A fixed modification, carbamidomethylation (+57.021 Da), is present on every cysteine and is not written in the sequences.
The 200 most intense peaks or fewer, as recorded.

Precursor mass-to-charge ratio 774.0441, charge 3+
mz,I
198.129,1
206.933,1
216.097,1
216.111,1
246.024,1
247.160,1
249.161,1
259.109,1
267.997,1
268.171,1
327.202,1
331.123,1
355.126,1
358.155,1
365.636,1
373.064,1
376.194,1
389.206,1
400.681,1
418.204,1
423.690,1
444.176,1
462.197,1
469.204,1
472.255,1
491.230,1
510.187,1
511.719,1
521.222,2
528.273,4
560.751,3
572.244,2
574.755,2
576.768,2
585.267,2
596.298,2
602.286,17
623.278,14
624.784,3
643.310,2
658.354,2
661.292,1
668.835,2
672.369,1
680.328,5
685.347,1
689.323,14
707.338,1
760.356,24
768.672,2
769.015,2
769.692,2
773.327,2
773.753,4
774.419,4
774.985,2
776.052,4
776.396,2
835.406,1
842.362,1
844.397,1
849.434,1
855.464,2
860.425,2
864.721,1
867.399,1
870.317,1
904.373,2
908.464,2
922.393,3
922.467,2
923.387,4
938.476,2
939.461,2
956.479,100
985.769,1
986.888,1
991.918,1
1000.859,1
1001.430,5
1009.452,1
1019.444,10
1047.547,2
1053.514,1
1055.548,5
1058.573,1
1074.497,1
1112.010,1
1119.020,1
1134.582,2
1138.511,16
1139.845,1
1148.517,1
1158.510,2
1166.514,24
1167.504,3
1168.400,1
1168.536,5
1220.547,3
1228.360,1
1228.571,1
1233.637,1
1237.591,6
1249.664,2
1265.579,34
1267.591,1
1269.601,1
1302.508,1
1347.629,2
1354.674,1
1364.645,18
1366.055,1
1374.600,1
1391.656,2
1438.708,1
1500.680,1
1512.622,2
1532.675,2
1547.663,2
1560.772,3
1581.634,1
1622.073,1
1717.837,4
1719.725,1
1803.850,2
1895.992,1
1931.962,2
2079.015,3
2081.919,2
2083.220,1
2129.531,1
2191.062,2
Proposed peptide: NEEHIPDSPFVVPVASPSGDAR (0.99)
PTMs: none; Chemical formula: C101H154N28O35; Share of listed intensity explained: 68%; Backbone bonds with an ion: 12 of 21; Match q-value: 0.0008; Organism: Mus musculus; Cleavage: one end was not made by the enzyme
Annotation: 418.204 -> y4, 602.286 -> y6, 689.323 -> y7, 760.356 -> y8, 956.479 -> y10, 1055.548 -> y11, 528.273 -> y11++, 849.434 -> y17++, 510.187 -> b4, 623.278 -> b5, 922.393 -> b8, 1019.444 -> b9, 1166.514 -> b10, 1265.579 -> b11, 1364.645 -> b12, 1560.772 -> b14, 908.464 -> b17++, 585.267 -> y6-NH3, 938.476 -> y10-H2O, 939.461 -> y10-NH3, 355.126 -> b3-H2O, 904.373 -> b8-H2O, 1001.430 -> b9-H2O, 1148.517 -> b10-H2O, 574.755 -> b10-H2O++, 624.784 -> b11-NH3++, 1347.629 -> b12-NH3, 216.097 -> a2, 1138.511 -> a10, 1237.591 -> a11, 331.123 -> int(SGDA), 643.310 -> int(PDSPFV)

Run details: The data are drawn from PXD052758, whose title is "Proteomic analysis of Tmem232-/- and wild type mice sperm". Sample: Mus musculus. Sample details: material: sperm from caudal epididymis; time: 8 weeks old; multiplexed genotypes: Tmem232 knockout and wild type. Protease: trypsin. Instrument: timsTOF Pro. Charge deconvolution was applied to those fragments whose charge was readable.